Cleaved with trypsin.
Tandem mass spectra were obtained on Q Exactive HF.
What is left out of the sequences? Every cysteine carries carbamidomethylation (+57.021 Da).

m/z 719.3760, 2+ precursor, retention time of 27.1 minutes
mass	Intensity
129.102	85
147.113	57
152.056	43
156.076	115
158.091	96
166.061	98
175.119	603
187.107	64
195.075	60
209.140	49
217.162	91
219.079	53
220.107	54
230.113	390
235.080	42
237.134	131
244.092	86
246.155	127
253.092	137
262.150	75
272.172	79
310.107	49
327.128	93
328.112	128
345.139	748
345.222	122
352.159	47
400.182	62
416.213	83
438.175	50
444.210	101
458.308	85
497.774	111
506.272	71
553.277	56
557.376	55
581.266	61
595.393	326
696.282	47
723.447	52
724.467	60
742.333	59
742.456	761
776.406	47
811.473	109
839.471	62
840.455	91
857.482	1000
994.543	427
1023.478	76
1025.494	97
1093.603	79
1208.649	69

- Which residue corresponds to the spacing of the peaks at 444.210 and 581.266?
  The gap comes to 137.056. The residue that fits is histidine (H), residue mass 137.059.

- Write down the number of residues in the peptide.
  13 residues in total.

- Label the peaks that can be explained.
  175.12 y1 +R
246.16 y2 +A
345.22 y3 +V
458.31 y4 +I
557.38 y5 +V
742.46 y7 +GQ
857.48 y8 +N(+0.98)
994.54 y9 +H
497.77 y9++
1093.60 y10 +V
230.11 b2 +TQ
345.14 b3 +D
444.21 b4 +V
581.27 b5 +H
158.09 y1-NH3
840.46 y8-NH3
327.13 b3-H2O
328.11 b3-NH3
416.21 a4
209.14 int VH-CO
237.13 int VH
244.09 int QD
253.09 int HN(+0.98)
352.16 int DVH
400.18 int N(+0.98)GQV
438.18 int HN(+0.98)GQ

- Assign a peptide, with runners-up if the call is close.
  TQDVHN(+0.98)GQVIVAR (firm)

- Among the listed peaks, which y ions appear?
  y1, y2, y3, y4, y5, y7, y8, y9 and y10.